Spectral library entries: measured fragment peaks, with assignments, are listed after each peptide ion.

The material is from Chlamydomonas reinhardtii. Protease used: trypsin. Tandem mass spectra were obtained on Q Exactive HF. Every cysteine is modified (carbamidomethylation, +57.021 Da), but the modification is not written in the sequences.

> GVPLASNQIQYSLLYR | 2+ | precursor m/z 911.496
1) 129.102/1 "a2"
2) 147.113/1
3) 175.119/2 "y1"
4) 183.149/4 "int PL-28"
5) 210.713/3
6) 211.145/4 "int PL"
7) 241.087/1
8) 256.131/2
9) 282.180/4 "int PLA"
10) 307.234/2
11) 317.219/2
12) 330.350/2
13) 341.184/4
14) 430.893/3
15) 435.293/1
16) 461.529/3
17) 617.154/5
18) 651.391/7 "y5"
19) 725.376/9
20) 814.444/16 "y6"
21) 942.500/55 "y7"
22) 944.695/13
23) 1055.600/19 "y8"
24) 1183.655/31 "y9"
25) 1262.654/19
26) 1297.681/44 "y10"
27) 1348.717/18
28) 1384.716/100 "y11"
29) 1416.680/22
30) 1455.755/86 "y12"
31) 1657.074/23
Probability correct: 99%

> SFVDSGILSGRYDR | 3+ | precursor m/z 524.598
1) 102.055/3
2) 110.072/3
3) 115.087/4
4) 120.081/18 "imm. F"
5) 129.102/5
6) 130.086/3
7) 136.076/7 "imm. Y"
8) 147.113/8
9) 173.092/3
10) 175.119/12 "y1"
11) 204.134/3
12) 207.114/29 "a2"
13) 219.149/2
14) 221.128/4
15) 223.155/1
16) 230.150/4
17) 235.108/9 "b2"
18) 237.123/2
19) 244.166/3
20) 248.160/18
21) 249.123/3
22) 251.150/1
23) 258.144/2 "int SGI"
24) 260.086/1 "int DSG"
25) 265.118/3
26) 271.177/2
27) 279.649/2
28) 283.143/4
29) 288.203/5
30) 296.104/2
31) 303.528/3
32) 304.115/2
33) 311.139/3
34) 312.664/1
35) 316.108/1
36) 323.175/2
37) 341.143/1
38) 354.499/1
39) 367.198/4
40) 371.202/2
41) 373.175/2 "int DSGI"
42) 375.752/2
43) 380.211/2
44) 385.208/2
45) 387.271/10
46) 393.212/2
47) 411.225/30
48) 418.220/2
49) 425.208/2
50) 425.311/1
51) 449.122/2
52) 463.230/1
53) 472.263/1
54) 474.268/5
55) 483.147/1
56) 488.229/3
57) 490.278/3
58) 500.355/47
59) 505.241/3
60) 514.268/5
61) 518.779/7 "y9(2+)"
62) 522.268/13
63) 550.259/19
64) 558.293/29
65) 571.289/3
66) 590.325/13
67) 609.209/56
68) 610.805/4 "y11-18(2+)"
69) 611.302/8 "y11-17(2+)"
70) 624.319/10
71) 635.216/7
72) 637.204/82
73) 637.412/69
74) 642.201/4
75) 649.305/5 "y5-17"
76) 652.320/14
77) 659.338/24
78) 662.355/15
79) 679.292/2
80) 736.342/27 "y6-17"
81) 753.370/4 "y6"
82) 756.276/49
83) 759.414/13
84) 782.285/9
85) 784.271/78
86) 788.393/11
87) 819.416/12
88) 846.398/9
89) 849.423/40 "y7-17"
90) 913.318/18
91) 949.475/15
92) 957.425/14
93) 1049.609/57
94) 1123.587/90 "y10"
95) 1163.571/26
96) 1183.528/38
97) 1238.611/95 "y11"
98) 1337.681/100 "y12"
Probability correct: 99%

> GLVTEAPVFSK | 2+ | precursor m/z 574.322
1) 110.071/2
2) 120.081/3 "imm. F"
3) 129.102/5 "y1-18"
4) 130.086/1 "y1-17"
5) 136.076/4
6) 141.102/1
7) 143.118/9 "a2"
8) 147.112/3 "y1"
9) 171.113/8 "b2"
10) 175.119/5
11) 185.165/2
12) 197.128/3 "int PV"
13) 201.123/5 "int VT"
14) 203.102/1 "int TE-28"
15) 204.133/2
16) 211.146/3
17) 215.140/2
18) 219.081/2
19) 228.134/1
20) 231.098/2 "int TE"
21) 234.145/3 "y2"
22) 238.118/1
23) 240.134/3
24) 242.150/1
25) 244.164/1
26) 247.111/1
27) 258.145/2
28) 266.115/2
29) 268.164/3 "int APV"
30) 270.179/3 "b3"
31) 274.186/4
32) 302.134/3 "int TEA"
33) 317.174/1
34) 344.195/6 "int PVF"
35) 345.248/2
36) 353.221/2 "b4-18"
37) 358.184/3
38) 360.222/2
39) 371.239/2
40) 381.213/24 "y3"
41) 431.223/3 "y8-17(2+)"
42) 442.193/4
43) 449.311/2
44) 453.198/1
45) 470.184/6
46) 480.267/3 "y9-18(2+)"
47) 489.266/3 "y9(2+)"
48) 501.237/4
49) 532.248/5
50) 541.262/8
51) 564.274/4
52) 567.286/11
53) 569.261/4
54) 577.333/60 "y5"
55) 618.312/6
56) 628.332/5
57) 648.370/40 "y6"
58) 680.369/23
59) 708.370/6
60) 715.363/40
61) 759.406/6 "y7-18"
62) 777.404/39
63) 793.458/13
64) 808.367/8
65) 823.391/9
66) 830.444/7
67) 878.458/100 "y8"
68) 890.501/31
69) 937.474/9
70) 952.941/9
71) 977.532/30 "y9"
Probability correct: 99%